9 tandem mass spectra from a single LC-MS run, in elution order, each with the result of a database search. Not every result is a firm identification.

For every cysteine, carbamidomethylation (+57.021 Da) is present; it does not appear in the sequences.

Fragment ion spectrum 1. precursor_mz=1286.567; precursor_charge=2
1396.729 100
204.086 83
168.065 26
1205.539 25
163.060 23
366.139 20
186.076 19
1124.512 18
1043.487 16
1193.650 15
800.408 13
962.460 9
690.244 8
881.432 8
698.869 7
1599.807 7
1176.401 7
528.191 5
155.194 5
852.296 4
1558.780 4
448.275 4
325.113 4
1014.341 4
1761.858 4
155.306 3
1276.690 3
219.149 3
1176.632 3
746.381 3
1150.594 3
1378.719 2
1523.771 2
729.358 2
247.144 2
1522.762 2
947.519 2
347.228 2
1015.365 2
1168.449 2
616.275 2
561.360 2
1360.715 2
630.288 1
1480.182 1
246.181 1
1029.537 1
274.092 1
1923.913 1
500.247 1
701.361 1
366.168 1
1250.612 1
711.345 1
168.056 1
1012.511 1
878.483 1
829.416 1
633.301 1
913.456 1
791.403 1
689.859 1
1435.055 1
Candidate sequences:
* VFGSQN(+1378.48)LTTVK | 90%
Monoisotopic mass: 2571.1209 Da
Matched intensity: 71%
Peaks accounted for: 168.065: HexNAc-2H2O oxonium | 186.076: HexNAc-H2O oxonium | 204.086: HexNAc oxonium | 219.149: a2 | 246.181: y2 | 247.144: b2 | 347.228: y3 | 366.139: HexHexNAc oxonium | 448.275: y4 | 528.191: Hex2HexNAc oxonium | 561.360: y5 | 616.275: b6-NH3 | 633.301: b6 | 698.869: Y1++ | 729.358: b7-NH3 | 746.381: b7 | 800.408: Y2++ | 829.416: b8-H2O | 881.432: Y3++ | 947.519: y9 | 962.460: Y4++ | 1029.537: b10-H2O | 1043.487: Y5++ | 1193.650: Y0 | 1396.729: Y1 | 1599.807: Y2 | 1761.858: Y3 | 1923.913: Y4

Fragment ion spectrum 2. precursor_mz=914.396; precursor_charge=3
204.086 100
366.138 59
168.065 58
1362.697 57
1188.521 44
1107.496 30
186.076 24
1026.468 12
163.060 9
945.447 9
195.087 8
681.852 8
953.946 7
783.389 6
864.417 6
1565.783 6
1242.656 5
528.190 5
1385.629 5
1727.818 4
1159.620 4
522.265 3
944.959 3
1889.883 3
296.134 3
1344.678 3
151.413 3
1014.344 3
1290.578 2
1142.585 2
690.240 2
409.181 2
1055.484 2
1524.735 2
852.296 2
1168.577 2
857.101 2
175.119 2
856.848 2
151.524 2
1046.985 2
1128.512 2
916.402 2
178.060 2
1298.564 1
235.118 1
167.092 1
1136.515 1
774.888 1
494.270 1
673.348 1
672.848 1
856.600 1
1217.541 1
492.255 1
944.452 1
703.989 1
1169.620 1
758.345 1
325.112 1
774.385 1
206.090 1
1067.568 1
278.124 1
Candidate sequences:
* GHTLTLN(+1581.56)FTR | 90%
Monoisotopic mass: 2740.1696 Da
Matched intensity: 69%
Peaks accounted for: 167.092: a2 | 168.065: HexNAc-2H2O oxonium | 175.119: y1 | 186.076: HexNAc-H2O oxonium | 195.087: b2 | 204.086: HexNAc oxonium | 278.124: b3-H2O | 296.134: b3 | 366.138: HexHexNAc oxonium | 492.255: b5-H2O | 528.190: Hex2HexNAc oxonium | 681.852: Y1++ | 783.389: Y2++ | 864.417: Y3++ | 945.447: Y4++ | 1026.468: Y5++ | 1159.620: Y0 | 1362.697: Y1 | 1565.783: Y2 | 1727.818: Y3 | 1889.883: Y4

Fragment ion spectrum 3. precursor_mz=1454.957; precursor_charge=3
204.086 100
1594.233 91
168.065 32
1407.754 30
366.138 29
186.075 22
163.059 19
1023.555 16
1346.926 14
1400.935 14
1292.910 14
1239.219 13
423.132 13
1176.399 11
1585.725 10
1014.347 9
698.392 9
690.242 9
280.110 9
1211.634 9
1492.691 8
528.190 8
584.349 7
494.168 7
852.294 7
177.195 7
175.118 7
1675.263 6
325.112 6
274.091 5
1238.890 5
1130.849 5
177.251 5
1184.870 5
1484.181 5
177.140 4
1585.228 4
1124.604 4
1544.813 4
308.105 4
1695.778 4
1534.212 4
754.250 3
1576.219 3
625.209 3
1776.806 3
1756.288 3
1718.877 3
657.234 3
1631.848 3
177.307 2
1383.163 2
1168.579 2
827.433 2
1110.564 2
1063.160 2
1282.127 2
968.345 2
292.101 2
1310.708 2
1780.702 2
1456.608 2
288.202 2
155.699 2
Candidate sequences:
* CFDAMEVDALNSSHPVSTPVENPAQIR plus an N-glycan near 1378 Da; its composition is open | 90%
Peaks accounted for: 168.065: HexNAc-2H2O oxonium | 175.118: y1 | 186.075: HexNAc-H2O oxonium | 204.086: HexNAc oxonium | 280.110: a2 | 288.202: y2 | 308.105: b2 | 366.138: HexHexNAc oxonium | 423.132: b3 | 494.168: b4 | 528.190: Hex2HexNAc oxonium | 584.349: y5 | 625.209: b5 | 698.392: y6 | 754.250: b6 | 827.433: y7 | 968.345: b8 | 1023.555: y9 | 1063.160: Y1+++ | 1124.604: y10 | 1130.849: Y2+++ | 1184.870: Y3+++ | 1211.634: y11 | 1238.890: Y4+++ | 1239.219: Y4+++ isotope | 1292.910: Y5+++ | 1310.708: y12 | 1407.754: y13 | 1492.691: Y0++ | 1544.813: y14 | 1594.233: Y1++ | 1631.848: y15 | 1695.778: Y2++ | 1718.877: y16 | 1776.806: Y3++

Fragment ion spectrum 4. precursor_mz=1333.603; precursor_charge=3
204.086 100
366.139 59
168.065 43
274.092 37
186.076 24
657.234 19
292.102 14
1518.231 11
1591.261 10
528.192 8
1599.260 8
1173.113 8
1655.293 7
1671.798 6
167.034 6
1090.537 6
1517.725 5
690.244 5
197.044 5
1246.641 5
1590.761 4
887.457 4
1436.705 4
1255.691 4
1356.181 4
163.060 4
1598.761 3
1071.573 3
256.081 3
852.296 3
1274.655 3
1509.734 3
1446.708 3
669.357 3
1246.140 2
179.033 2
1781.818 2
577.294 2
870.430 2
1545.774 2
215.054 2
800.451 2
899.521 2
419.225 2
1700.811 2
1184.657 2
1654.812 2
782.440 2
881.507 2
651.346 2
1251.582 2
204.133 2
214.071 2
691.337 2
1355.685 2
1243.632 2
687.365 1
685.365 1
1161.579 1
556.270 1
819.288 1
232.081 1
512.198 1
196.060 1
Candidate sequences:
* SLTQGSLIVGDLAPVN(+1856.66)GTSQGK | 90%
Monoisotopic mass: 3997.7884 Da
Matched intensity: 79%
Peaks accounted for: 168.065: HexNAc-2H2O oxonium | 186.076: HexNAc-H2O oxonium | 204.086: HexNAc oxonium | 204.133: y2 | 274.092: NeuAc-H2O oxonium | 292.102: NeuAc oxonium | 366.139: HexHexNAc oxonium | 419.225: y4 | 512.198: HexHexNAcFuc oxonium | 528.192: Hex2HexNAc oxonium | 556.270: b6-H2O | 577.294: y6 | 657.234: HexHexNAcNeuAc oxonium | 669.357: b7-H2O | 687.365: b7 | 691.337: y7 | 782.440: b8-H2O | 800.451: b8 | 870.430: y9-NH3 | 881.507: b9-H2O | 887.457: y9 | 899.521: b9 | 1071.573: b11 | 1173.113: Y1++ | 1184.657: b12 | 1243.632: y13 | 1246.140: Y1+Fuc++ | 1246.641: Y1+Fuc++ isotope | 1255.691: b13 | 1274.655: Y2++ | 1355.685: Y3++ | 1356.181: Y3++ isotope | 1436.705: Y4++ | 1517.725: Y5++ | 1518.231: Y5++ isotope

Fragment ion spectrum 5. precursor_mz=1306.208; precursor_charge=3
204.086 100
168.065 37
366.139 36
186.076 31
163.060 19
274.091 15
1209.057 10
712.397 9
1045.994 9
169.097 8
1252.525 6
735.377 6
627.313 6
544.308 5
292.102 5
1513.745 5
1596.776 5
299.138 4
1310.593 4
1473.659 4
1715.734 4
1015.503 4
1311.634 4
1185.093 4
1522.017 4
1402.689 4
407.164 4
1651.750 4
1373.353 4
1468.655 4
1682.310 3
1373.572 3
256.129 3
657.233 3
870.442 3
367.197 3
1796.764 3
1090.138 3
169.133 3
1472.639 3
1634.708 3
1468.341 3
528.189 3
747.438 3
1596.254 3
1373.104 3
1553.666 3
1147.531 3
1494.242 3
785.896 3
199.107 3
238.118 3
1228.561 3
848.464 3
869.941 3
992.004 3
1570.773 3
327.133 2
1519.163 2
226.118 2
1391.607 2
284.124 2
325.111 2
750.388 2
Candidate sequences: no reliable match

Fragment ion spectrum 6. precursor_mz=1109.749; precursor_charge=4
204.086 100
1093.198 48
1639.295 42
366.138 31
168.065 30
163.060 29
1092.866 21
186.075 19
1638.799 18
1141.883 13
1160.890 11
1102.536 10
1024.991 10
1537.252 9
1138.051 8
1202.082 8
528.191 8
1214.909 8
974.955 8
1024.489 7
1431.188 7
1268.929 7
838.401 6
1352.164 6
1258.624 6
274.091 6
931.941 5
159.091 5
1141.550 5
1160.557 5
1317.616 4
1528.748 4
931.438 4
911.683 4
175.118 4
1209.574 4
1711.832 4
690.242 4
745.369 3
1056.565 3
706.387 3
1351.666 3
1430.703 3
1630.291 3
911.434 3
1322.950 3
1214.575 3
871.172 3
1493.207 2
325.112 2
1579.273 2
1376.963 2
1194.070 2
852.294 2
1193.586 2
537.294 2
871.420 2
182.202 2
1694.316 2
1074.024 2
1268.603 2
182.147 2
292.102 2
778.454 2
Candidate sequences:
* VNGTWLQAGVVSWGEGCAQPNRPGIYTR, glycosylated (about 1362 Da of glycan, composition uncertain) | 90%
Peaks accounted for: 159.091: Imm-W | 168.065: HexNAc-2H2O oxonium | 175.118: y1 | 186.075: HexNAc-H2O oxonium | 204.086: HexNAc oxonium | 366.138: HexHexNAc oxonium | 528.191: Hex2HexNAc oxonium | 537.294: y9++ | 706.387: y6 | 745.369: y13++ | 838.401: y15++ | 931.438: y16++ | 931.941: y16++ isotope | 974.955: y17++ | 1024.489: y18++ | 1024.991: y18++ isotope | 1056.565: y9-NH3 | 1074.024: y19++ | 1092.866: Y1+++ | 1093.198: Y1+++ isotope | 1102.536: y20++ | 1138.051: y21++ | 1141.550: Y1+Fuc+++ | 1141.883: Y1+Fuc+++ isotope | 1160.557: Y2+++ | 1160.890: Y2+++ isotope | 1202.082: y22++ | 1214.575: Y3+++ | 1214.909: Y3+++ isotope | 1258.624: y23++ | 1268.603: Y4+++ | 1268.929: Y4+++ isotope | 1351.666: y24++ | 1352.164: y24++ isotope | 1430.703: y26++ | 1537.252: Y0++ | 1638.799: Y1++ | 1639.295: Y1++ isotope | 1711.832: Y1+Fuc++

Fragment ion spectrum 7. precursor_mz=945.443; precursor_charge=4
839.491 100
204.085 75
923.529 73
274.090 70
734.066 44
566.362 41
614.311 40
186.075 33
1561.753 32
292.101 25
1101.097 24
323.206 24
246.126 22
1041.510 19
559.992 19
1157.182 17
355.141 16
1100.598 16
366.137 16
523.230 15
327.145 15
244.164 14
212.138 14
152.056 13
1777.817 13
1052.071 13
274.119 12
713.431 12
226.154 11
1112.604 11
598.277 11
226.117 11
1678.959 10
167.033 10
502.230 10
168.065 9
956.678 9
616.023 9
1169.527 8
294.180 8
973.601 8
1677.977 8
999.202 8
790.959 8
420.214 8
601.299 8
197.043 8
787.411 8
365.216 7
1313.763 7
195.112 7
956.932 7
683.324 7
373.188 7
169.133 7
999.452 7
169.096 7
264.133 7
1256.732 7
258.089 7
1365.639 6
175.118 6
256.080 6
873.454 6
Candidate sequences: no peptide assigned

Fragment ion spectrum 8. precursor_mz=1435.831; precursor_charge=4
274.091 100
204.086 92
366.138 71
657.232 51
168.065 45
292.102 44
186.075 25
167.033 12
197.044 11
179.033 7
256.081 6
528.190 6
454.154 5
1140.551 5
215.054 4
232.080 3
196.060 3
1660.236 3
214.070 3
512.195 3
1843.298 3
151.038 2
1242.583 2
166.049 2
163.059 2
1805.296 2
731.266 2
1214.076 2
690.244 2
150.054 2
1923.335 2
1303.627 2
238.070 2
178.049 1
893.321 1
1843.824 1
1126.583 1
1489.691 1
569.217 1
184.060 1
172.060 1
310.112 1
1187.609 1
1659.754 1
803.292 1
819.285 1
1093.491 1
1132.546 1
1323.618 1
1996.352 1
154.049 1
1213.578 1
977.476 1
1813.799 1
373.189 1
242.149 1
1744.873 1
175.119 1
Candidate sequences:
* IQMLSFAGEPLPQN(+3663.29)SSMAR | 90%
Monoisotopic mass: 5739.2988 Da
Matched intensity: 81%
Peaks accounted for: 168.065: HexNAc-2H2O oxonium | 175.119: y1 | 186.075: HexNAc-H2O oxonium | 204.086: HexNAc oxonium | 242.149: b2 | 274.091: NeuAc-H2O oxonium | 292.102: NeuAc oxonium | 366.138: HexHexNAc oxonium | 373.189: b3 | 512.195: HexHexNAcFuc oxonium | 528.190: Hex2HexNAc oxonium | 657.232: HexHexNAcNeuAc oxonium | 977.476: b9 | 1140.551: Y1++ | 1187.609: b11 | 1213.578: Y1+Fuc++ | 1214.076: Y1+Fuc++ isotope

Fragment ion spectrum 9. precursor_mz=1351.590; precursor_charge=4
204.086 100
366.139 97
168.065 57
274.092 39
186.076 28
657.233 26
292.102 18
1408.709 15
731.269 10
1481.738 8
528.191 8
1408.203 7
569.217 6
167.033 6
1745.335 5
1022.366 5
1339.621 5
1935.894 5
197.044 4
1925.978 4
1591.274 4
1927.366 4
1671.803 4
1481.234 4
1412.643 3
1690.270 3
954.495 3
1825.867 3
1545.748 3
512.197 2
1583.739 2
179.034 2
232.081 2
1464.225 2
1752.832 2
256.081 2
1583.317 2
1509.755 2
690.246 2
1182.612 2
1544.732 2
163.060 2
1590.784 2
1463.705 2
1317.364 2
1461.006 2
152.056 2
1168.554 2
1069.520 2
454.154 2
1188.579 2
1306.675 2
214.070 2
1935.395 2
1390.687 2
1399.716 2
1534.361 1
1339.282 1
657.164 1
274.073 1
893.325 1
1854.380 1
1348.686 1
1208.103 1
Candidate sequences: none found

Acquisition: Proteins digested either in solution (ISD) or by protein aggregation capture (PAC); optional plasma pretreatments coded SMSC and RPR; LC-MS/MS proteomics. Proteins were cut into peptides with trypsin. Note that fragmentation was by HCD.